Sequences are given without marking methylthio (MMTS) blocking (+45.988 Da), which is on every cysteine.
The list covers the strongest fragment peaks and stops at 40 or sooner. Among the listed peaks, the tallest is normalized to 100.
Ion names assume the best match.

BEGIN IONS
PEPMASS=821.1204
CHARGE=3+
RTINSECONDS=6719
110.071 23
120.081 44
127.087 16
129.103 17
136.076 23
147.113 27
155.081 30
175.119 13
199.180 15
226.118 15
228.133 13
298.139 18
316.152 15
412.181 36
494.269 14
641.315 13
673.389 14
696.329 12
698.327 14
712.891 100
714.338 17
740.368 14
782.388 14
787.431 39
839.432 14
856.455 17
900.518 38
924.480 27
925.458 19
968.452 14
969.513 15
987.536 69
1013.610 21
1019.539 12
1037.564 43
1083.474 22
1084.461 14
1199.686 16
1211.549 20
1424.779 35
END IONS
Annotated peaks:
* 127.087 = int PG-CO
* 129.103 = y1-H2O
* 147.113 = y1
* 155.081 = int PG
* 226.118 = int PGA
* 228.133 = int IN
* 412.181 = int PGAGE
* 673.389 = y6
* 696.329 = b8-H2O
* 712.891 = y14^2
* 714.338 = b8
* 787.431 = y7
* 900.518 = y8
* 924.480 = b10
* 1013.610 = y9
* 1037.564 = b11
* 1424.779 = y14
Candidate: GIEGAQASPLIPGAGEIINADNIIK (confidence 0.90)
Mods: none
Theoretical neutral mass: 2460.3224 Da
Share of listed intensity explained: 53%
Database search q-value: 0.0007
Species: Rattus norvegicus
Precursor neutral mass: 2460.339 Da
Residues whose order the peaks leave open: G1-S8, P9-L10, P12-E16, A20-I24

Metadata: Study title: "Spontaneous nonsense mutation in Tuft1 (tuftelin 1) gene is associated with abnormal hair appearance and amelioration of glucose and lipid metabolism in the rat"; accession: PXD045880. Organism: Rattus norvegicus. Liver powder solubilised in 1% SDS, reduced with TCEP, alkylated with MMTS, SP4 cleanup, Lys-C/trypsin digestion, C18 desalting; 50 cm C18 nanoLC, 120 min gradient, Orbitrap Exploris 480 DDA with FAIMS (-40/-60 V). Experimental condition: strain: BXH6 recombinant inbred; material: liver; genotype: Tuft1 nonsense mutant. The protease here was trypsin. Acquired on Orbitrap Exploris 480 with HCD.